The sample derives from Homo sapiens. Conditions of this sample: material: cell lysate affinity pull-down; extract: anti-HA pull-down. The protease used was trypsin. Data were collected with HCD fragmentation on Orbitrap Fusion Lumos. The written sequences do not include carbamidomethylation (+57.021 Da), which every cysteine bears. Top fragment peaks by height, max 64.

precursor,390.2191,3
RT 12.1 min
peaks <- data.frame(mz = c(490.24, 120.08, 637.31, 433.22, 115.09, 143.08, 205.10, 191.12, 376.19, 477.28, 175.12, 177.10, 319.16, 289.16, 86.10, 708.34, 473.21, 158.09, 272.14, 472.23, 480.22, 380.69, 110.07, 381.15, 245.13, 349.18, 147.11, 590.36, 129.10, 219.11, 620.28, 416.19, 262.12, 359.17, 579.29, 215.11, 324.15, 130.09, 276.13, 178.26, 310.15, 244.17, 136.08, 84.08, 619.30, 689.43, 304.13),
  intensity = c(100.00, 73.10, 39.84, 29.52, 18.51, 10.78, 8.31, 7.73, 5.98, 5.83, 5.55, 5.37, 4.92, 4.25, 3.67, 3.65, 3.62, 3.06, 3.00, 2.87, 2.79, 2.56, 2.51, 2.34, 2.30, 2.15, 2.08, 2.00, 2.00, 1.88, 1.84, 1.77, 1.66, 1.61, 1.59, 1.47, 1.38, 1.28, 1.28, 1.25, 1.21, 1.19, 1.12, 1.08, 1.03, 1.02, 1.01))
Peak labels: y1 +K (147.11), y4 +SSR (477.28), y5 +I (590.36), y6 +V (689.43), b4 (381.15), b5 +V (480.22), b6 +V (579.29), y1-H2O (129.10), y1-NH3 (130.09), imm K-NH3 (84.08), imm L/I (86.10), imm H (110.07)
Plausible peptides:
1. DGAHVVISSRK (fairly high, 90%)
PTMs: none | Intensity explained: 7% | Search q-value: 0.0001 | From protein: Dehydrogenase/reductase SDR family member 2, mitochondrial (DHRS2, Q13268) | Residues: 59-69 | Species: Homo sapiens